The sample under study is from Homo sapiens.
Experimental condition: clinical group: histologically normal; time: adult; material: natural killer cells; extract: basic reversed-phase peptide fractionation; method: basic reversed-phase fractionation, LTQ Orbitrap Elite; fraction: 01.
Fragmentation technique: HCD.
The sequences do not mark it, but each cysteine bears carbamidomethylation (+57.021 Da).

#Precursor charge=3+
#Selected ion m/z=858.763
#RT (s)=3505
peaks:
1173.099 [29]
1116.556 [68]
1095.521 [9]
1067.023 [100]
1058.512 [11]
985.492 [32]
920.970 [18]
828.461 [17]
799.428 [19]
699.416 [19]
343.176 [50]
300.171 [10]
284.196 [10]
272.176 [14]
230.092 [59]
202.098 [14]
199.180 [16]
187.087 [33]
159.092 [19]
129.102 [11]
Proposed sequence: (+43.01)-WLVYEQDRPLKCDEPILSNR [fairly high]
Modified residues: carbamylation on the N-terminus
Share of listed intensity explained: 81%
Backbone bonds with an ion: 8 of 19
Protein match: Phosphatidylethanolamine-binding protein 1 (PEBP1, P30086)
Residues the ladder does not order: Q6-D7, R8-D13, P15-R20
Peak annotations:
- 1067.023: y17^2
- 1116.556: y18^2
- 230.092: b1
- 343.176: b2
- 985.492: y16^2
- 1173.099: y19^2
- 799.428: y13^2
- 699.416: y6
- 159.092: immonium W
- 920.970: y15^2
- 828.461: y7
- 202.098: a1
- 1058.512: y17-NH3^2